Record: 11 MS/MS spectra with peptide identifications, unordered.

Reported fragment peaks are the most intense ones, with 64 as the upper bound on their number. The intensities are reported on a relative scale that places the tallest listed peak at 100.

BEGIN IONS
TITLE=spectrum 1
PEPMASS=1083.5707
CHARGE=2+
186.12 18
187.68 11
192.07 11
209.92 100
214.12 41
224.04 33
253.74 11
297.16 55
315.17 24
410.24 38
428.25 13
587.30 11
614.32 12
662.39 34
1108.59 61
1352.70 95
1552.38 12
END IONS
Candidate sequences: {"NVTIWSLPFPPHDPVFTAK": "high"}
Error: -1.9 ppm; Intensity explained: 67%; Observed mass: 2165.127 Da; Order taken from the database: N1-V2, S6-L7, P8-F9, P10-D13, P14-K19
Fragment ions:
1352.70 → y(12)
1108.59 → y(10)
297.16 → b(3)-H2O
214.12 → b(2)
410.24 → b(4)-H2O
662.39 → y(6)
315.17 → b(3)
186.12 → a(2)
428.25 → b(4)
614.32 → b(5)

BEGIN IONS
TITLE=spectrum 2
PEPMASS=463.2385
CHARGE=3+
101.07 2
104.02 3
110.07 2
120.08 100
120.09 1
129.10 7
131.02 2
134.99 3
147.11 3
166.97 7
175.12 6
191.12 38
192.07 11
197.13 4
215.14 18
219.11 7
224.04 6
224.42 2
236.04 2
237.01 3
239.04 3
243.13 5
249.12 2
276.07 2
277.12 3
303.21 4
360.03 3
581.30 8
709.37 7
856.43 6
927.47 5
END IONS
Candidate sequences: {"AFELAFQYDRK": "very high"}
Error: +0.3 ppm; Intensity explained: 78%; Observed mass: 1386.694 Da; Order taken from the database: A1-F2, E3-L4, Y8-D9
Fragment ions:
120.08 → immonium F
191.12 → a(2)
215.14 → internal EL-CO
581.30 → y(4)
709.37 → y(5)
219.11 → b(2)
129.10 → y(1)-H2O
856.43 → y(6)
927.47 → y(7)
243.13 → internal EL
303.21 → y(2)
277.12 → internal FE
147.11 → y(1)
249.12 → internal FE-CO
101.07 → immonium Q

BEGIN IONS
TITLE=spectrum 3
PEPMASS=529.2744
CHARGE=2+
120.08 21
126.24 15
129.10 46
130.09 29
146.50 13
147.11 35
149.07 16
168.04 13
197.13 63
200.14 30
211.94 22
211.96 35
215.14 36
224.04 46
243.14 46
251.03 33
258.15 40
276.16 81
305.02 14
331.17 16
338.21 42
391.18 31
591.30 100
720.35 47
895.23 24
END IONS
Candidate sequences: {"[Gln->pyro-Glu]-QILESIDEK": "very high"}
Error: +0.3 ppm; Intensity explained: 67%; Observed mass: 1056.534 Da; Order taken from the database: Q1-L3, S5-I6
Fragment ions:
591.30 → y(5)
276.16 → y(2)
197.13 → a(2)
720.35 → y(6)
129.10 → y(1)-H2O
243.14 → internal LE
338.21 → b(3)
258.15 → y(2)-H2O
215.14 → internal LE-CO
147.11 → y(1)
391.18 → y(3)
130.09 → y(1)-NH3

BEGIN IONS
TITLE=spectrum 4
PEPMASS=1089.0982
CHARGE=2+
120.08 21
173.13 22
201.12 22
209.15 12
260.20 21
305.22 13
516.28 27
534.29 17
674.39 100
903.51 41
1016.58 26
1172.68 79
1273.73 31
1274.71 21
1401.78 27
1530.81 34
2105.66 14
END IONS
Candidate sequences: {"SLIGYLEQTGVLTQPVSMLK": "very high"}
Error: +0.2 ppm; Intensity explained: 89%; Observed mass: 2176.182 Da; Order taken from the database: S1-L2, I3-Y5, G10-V11, T13-Q14, P15-M18, L19-K20
Fragment ions:
674.39 → y(6)
1172.68 → y(11)
903.51 → y(8)
1530.81 → y(14)
1273.73 → y(12)
1401.78 → y(13)
516.28 → b(5)-H2O
1016.58 → y(9)
173.13 → a(2)
201.12 → b(2)
1274.71 → b(12)
260.20 → y(2)
534.29 → b(5)

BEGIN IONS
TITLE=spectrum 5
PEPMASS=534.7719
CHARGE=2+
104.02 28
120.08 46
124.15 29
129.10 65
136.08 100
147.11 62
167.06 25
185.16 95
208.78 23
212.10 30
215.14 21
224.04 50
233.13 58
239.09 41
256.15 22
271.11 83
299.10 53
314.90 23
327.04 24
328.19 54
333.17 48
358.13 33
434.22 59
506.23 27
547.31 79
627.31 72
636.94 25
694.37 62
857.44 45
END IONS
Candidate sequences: {"NPYFLTGEK": "very high"}
Error: +0.5 ppm; Intensity explained: 47%; Observed mass: 1067.529 Da; Order taken from the database: N1-P2, G7-E8
Fragment ions:
136.08 → immonium Y
547.31 → y(5)
129.10 → y(1)-H2O
147.11 → y(1)
694.37 → y(6)
434.22 → y(4)
333.17 → y(3)
120.08 → immonium F
857.44 → y(7)
358.13 → b(3)-NH3
212.10 → b(2)
215.14 → internal LT

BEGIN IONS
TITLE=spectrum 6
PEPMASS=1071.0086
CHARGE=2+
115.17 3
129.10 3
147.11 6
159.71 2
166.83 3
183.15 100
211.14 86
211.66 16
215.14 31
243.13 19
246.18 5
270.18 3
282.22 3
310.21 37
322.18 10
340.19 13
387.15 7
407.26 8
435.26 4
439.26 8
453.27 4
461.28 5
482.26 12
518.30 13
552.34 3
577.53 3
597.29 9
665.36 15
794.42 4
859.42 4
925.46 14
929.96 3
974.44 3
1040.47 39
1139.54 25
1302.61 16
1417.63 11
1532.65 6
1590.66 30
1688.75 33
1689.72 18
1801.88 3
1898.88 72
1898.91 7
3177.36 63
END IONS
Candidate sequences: {"EIPIVGDDYVDMEFGSGAVK": "very high"}
Error: -0.4 ppm; Intensity explained: 77%; Observed mass: 2140.003 Da; Order taken from the database: E1-I2, S16-A18
Fragment ions:
183.15 → internal IP-CO
211.14 → internal IP
1898.88 → y(18)
1040.47 → y(10)
310.21 → internal PIV
1688.75 → y(16)
215.14 → a(2)
1139.54 → y(11)
243.13 → b(2)
1302.61 → y(12)
665.36 → y(7)
925.46 → y(9)
340.19 → b(3)
518.30 → y(6)
482.26 → internal PIVGD
1417.63 → y(13)
322.18 → b(3)-H2O
597.29 → internal PIVGDD
387.15 → internal VGDD
1532.65 → y(14)
147.11 → y(1)
461.28 → y(5)
246.18 → y(2)
435.26 → b(4)-H2O
794.42 → y(8)
453.27 → b(4)
129.10 → y(1)-H2O
552.34 → b(5)
270.18 → internal IVG

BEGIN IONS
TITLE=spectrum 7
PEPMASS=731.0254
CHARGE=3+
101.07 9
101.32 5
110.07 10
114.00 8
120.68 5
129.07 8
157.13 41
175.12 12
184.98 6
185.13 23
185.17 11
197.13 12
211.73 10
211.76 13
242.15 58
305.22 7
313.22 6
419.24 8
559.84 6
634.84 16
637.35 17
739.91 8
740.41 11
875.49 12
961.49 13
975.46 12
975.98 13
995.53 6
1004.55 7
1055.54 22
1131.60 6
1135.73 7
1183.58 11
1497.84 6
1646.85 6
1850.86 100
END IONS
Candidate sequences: {"AGLVGADGETHQGVFDIAFMR": "high"}
Error: +0.7 ppm; Intensity explained: 59%; Observed mass: 2190.054 Da; Order taken from the database: A1-G2, G5-Q12, G13-D16, I17-M20
Fragment ions:
1850.86 → y(17)
242.15 → b(3)
157.13 → internal IA-CO
185.13 → internal IA
1055.54 → y(9)
637.35 → y(5)
975.46 → y(18)^2
175.12 → y(1)
110.07 → immonium H
101.07 → a(2)
129.07 → b(2)

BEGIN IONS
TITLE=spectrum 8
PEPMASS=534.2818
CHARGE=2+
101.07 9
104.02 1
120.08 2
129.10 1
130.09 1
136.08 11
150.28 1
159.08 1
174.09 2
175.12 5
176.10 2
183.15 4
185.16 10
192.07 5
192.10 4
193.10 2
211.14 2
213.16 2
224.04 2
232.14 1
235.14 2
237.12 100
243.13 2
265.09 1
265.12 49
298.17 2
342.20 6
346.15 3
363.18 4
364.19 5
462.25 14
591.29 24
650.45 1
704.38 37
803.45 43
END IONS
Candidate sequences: {"TYVIEVMGR": "very high"}
Error: +0.9 ppm; Intensity explained: 87%; Observed mass: 1066.549 Da; Order taken from the database: T1-Y2
Fragment ions:
237.12 → a(2)
265.12 → b(2)
803.45 → y(7)
704.38 → y(6)
591.29 → y(5)
462.25 → y(4)
136.08 → immonium Y
185.16 → internal VI-CO
342.20 → internal VIE
175.12 → y(1)
364.19 → b(3)
363.18 → y(3)
346.15 → y(3)-NH3
243.13 → internal IE
213.16 → internal VI
232.14 → y(2)

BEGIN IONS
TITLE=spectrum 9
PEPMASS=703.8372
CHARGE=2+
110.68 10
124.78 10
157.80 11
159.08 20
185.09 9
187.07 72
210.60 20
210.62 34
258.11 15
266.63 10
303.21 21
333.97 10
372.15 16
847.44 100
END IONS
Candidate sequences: {"DAANSTPQFGDRK": "high"}
Error: +0.9 ppm; Intensity explained: 68%; Observed mass: 1405.660 Da; Order taken from the database: D1-A2, S5-T6, P7-D11, R12-K13
Fragment ions:
847.44 → y(7)
187.07 → b(2)
303.21 → y(2)
159.08 → a(2)
372.15 → b(4)
258.11 → b(3)

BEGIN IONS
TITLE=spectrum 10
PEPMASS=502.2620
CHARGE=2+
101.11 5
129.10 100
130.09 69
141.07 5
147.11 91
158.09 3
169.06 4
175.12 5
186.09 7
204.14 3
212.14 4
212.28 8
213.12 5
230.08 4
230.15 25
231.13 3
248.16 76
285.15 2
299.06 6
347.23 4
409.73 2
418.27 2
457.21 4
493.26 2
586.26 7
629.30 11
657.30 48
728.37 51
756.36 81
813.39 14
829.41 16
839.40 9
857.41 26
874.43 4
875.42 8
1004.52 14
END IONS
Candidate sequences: {"ANDREAVTK": "very high"}
Error: +0.0 ppm; Intensity explained: 89%; Observed mass: 1002.509 Da; Order taken from the database: A1-N2, D3-R4
Fragment ions:
129.10 → y(1)-H2O
147.11 → y(1)
756.36 → b(7)
248.16 → y(2)
130.09 → y(1)-NH3
728.37 → a(7)
657.30 → b(6)
857.41 → b(8)
230.15 → y(2)-H2O
829.41 → a(8)
629.30 → a(6)
839.40 → b(8)-H2O
586.26 → b(5)
186.09 → b(2)
101.11 → immonium K
457.21 → b(4)
347.23 → y(3)
169.06 → b(2)-NH3
230.08 → internal ND
158.09 → a(2)
231.13 → y(2)-NH3
493.26 → parent-H2O^2
418.27 → y(4)

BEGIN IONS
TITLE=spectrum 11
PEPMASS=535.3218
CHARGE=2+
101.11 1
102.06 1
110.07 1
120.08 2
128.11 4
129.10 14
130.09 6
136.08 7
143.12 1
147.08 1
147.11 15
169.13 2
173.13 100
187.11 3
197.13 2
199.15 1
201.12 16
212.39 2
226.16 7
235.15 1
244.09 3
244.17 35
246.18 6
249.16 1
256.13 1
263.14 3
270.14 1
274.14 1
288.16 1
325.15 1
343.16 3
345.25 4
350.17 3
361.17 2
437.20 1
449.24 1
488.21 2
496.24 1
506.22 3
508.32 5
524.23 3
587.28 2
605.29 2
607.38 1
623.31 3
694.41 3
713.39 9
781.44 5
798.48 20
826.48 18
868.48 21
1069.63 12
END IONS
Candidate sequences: {"GRDLLTGLPK": "high"}
Error: -0.1 ppm; Intensity explained: 38%; Observed mass: 1068.629 Da; Order taken from the database: G1-G7
Fragment ions:
244.17 → y(2)
798.48 → a(8)
826.48 → b(8)
147.11 → y(1)
129.10 → y(1)-H2O
1069.63 → parent
713.39 → b(7)
226.16 → y(2)-H2O
130.09 → y(1)-NH3
101.11 → immonium K
249.16 → y(5)-H2O^2

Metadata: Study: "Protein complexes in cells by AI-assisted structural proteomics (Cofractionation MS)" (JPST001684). The sample comes from Bacillus subtilis subsp. subtilis str. 168. The protease here was trypsin. The data come from Q Exactive.